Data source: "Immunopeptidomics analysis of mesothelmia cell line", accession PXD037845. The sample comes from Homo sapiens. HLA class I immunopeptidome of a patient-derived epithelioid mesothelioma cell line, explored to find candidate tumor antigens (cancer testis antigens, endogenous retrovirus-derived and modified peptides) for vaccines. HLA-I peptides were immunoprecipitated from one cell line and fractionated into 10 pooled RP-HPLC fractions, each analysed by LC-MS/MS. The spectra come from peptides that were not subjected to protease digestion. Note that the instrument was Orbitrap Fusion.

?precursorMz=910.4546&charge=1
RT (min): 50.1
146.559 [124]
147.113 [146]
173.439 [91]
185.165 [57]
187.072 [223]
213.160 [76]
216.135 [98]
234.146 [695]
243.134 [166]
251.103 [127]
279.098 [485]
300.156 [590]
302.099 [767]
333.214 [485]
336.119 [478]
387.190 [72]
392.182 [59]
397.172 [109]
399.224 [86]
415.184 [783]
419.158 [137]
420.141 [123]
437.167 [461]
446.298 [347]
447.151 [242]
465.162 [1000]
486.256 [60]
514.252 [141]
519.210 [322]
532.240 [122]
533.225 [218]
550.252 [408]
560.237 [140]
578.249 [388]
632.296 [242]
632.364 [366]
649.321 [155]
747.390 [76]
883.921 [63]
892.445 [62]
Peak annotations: 147.113 y1, 234.146 y2, 333.214 y3, 446.298 y4, 632.364 y6, 747.390 y7, 279.098 b2, 336.119 b3, 465.162 b4, 578.249 b5, 216.135 y2-H2O, 447.151 b4-H2O, 560.237 b5-H2O, 251.103 a2, 437.167 a4, 550.252 a5, 892.445 parent-H2O, 185.165 internal-LV-CO, 187.072 internal-GE, 213.160 internal-LV, 243.134 internal-EL, 300.156 internal-GEL, 302.099 internal-DGE, 399.224 internal-GELV, 415.184 internal-DGEL
ID: YDGELVSK
P(correct): 99%
PTMs: none
Molecular formula: C40H63N9O15
Intensity explained: 81%
Bond coverage: 7 of 7
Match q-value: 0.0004
From protein: UDP-N-acetylglucosamine transporter (SLC35A3, Q9Y2D2)
Position in protein: 226-233
Protein's organism: Homo sapiens
Precursor neutral mass: 909.447 Da
Order taken from the database: none